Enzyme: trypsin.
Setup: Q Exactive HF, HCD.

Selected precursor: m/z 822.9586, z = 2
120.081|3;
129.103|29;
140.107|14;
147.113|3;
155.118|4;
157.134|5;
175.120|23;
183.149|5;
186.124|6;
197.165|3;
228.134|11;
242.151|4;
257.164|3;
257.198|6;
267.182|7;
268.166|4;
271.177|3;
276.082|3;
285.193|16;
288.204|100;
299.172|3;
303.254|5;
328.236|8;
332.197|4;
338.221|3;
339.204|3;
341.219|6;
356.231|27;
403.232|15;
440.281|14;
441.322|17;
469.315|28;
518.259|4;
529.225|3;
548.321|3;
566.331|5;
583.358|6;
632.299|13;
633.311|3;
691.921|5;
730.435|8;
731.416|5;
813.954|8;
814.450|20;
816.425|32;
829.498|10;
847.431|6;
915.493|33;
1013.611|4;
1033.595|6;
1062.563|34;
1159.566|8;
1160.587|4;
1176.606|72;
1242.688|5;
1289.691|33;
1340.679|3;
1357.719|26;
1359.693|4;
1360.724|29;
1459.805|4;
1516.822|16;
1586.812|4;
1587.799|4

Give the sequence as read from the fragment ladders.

The precursor ion at m/z 822.9586 carries charge 2+, so its neutral mass is 1643.903 Da.

The y ions, taken from the C-terminus, build up from water plus a proton (19.018):
y1 175.120: +156.102 = R
y2 288.204: +113.084 = L/I
y3 403.232: +115.028 = D
y4 518.259: +115.027 = D
y5 632.299: +114.040 = N
y 816.425: +184.126 = possibly A + L/I
y 915.493: +99.068 = V
y 1062.563: +147.070 = F
y 1176.606: +114.043 = N
y 1289.691: +113.085 = L/I
y 1360.724: +71.033 = A
y 1459.805: +99.081 = V
y 1516.822: +57.017 = G
From the final y ion to the whole peptide (MH+): 128.09 = K

Reading the b ions from the N-terminus, with a proton (1.007) as the start:
b2 186.124: +185.117 = possibly G + K
b3 285.193: +99.069 = V
b4 356.231: +71.038 = A
b5 469.315: +113.084 = L/I
b6 583.358: +114.043 = N
b7 730.435: +147.077 = F
b8 829.498: +99.063 = V
b 1013.611: +184.113 = possibly A + L/I
b 1242.688: +229.077 = possibly D + N
b 1357.719: +115.031 = D
End of the b ladder to MH+ - H2O: 269.18 = possibly L/I + R

Sequence with mass gaps: KGVALNFV(184.113 Da)NDDLR. I and L are not distinguished.

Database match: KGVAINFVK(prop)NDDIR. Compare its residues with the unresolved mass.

- K(prop): calculated 184.121, observed 184.113
Its calculated mass is 1643.900 Da, and the precursor gives 1643.903.

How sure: high, 90%
Peak labels:
y1 175.120
y2 288.204
y3 403.232
y4 518.259
y5 632.299
y6 816.425
y7 915.493
y8 1062.563
y9 1176.606
y10 1289.691
y11 1360.724
y12 1459.805
y13 1516.822
b2 186.124
b3 285.193
b4 356.231
b5 469.315
b6 583.358
b7 730.435
b8 829.498
b9 1013.611
b11 1242.688
b12 1357.719
y2-17 271.177
b3-18 267.182
b3-17 268.166
b4-18 338.221
b4-17 339.204
b6-17 566.331
b12-17 1340.679
a3 257.198
a4 328.236
a5 441.322
parent-18(2+) 813.954
parent-17(2+) 814.450
int(IN) 228.134
int(K(prop)N) 299.172
int(GVAI) 341.219
int(K(prop)NDD) 529.225
imm(F) 120.081